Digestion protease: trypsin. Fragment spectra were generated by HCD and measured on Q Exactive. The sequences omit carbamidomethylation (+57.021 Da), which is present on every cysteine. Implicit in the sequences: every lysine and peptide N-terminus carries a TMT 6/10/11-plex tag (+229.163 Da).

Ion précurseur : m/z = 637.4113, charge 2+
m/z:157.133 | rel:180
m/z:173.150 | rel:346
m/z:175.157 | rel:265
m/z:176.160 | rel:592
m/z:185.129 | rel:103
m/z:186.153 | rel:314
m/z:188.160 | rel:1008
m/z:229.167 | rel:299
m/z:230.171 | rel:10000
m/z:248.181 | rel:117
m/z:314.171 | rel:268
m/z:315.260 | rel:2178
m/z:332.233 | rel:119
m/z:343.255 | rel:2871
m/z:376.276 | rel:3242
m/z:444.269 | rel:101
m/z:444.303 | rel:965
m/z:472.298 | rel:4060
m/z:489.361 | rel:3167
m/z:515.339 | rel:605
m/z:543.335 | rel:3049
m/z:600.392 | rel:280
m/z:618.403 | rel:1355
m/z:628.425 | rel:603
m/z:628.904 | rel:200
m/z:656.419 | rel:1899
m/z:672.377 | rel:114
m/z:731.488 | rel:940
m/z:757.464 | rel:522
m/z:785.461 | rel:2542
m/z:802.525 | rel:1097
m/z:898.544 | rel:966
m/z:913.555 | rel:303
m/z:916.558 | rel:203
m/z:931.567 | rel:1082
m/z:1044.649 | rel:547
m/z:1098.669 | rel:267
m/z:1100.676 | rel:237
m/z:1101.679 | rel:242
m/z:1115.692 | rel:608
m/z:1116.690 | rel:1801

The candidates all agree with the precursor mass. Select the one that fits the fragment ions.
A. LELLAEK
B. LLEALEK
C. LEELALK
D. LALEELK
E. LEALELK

LEALELK, option E. b and y ions matched in the spectrum: 6 for A, 6 for B, 8 for C, 8 for D and 12 for E.

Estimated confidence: secure, 99%
Fragment matches: internal AL-CO 157.13 | internal AL 185.13 | whole tag 230.17 | internal EAL 314.17 | a1 315.26 | b1 343.26 | y1 376.28 | a2 444.30 | b2 472.30 | y2 489.36 | a3 515.34 | b3 543.34 | y3-H2O 600.39 | y3 618.40 | a4 628.43 | b4 656.42 | y4 731.49 | a5 757.46 | b5 785.46 | y5 802.53 | b6 898.54 | y6-H2O 913.56 | y6 931.57